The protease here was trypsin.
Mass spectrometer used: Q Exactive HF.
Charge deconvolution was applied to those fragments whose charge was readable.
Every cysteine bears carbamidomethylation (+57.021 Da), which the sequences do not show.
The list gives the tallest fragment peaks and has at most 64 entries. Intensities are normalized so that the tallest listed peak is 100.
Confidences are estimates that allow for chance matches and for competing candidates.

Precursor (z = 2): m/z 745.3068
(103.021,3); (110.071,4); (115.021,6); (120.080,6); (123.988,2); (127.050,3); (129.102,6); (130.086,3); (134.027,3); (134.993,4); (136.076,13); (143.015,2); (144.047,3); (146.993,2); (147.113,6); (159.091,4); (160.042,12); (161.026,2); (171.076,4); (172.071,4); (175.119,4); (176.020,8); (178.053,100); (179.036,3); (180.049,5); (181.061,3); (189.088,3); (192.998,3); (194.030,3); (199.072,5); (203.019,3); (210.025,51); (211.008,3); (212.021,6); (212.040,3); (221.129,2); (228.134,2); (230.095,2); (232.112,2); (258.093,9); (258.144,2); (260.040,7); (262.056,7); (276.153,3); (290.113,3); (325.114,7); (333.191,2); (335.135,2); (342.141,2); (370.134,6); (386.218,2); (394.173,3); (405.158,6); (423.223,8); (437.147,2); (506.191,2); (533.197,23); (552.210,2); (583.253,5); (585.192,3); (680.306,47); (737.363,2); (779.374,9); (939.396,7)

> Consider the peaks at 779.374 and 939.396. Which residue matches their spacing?
The gap equals 160.022 and corresponds to cysteine (C) with carbamidomethylation, which has a residue mass of 160.031.

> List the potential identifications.
ESGNYCVPCFEK 0.99

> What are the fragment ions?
{"immonium F": 120.080, "y1-H2O": 129.102, "y1-NH3": 130.086, "immonium Y": 136.076, "y1": 147.113, "a2": 189.088, "b2-H2O": 199.072, "y2-H2O": 258.144, "y2": 276.153, "int. GNY": 335.135, "b4-H2O": 370.134, "int. PCF": 405.158, "y3": 423.223, "int. CFE": 437.147, "b5-H2O": 533.197, "y4": 583.253, "y5": 680.306, "y6": 779.374, "y7": 939.396}

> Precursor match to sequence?
Error -1.5 ppm vs. calculated m/z 745.3080.

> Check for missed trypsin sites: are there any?
Zero missed sites.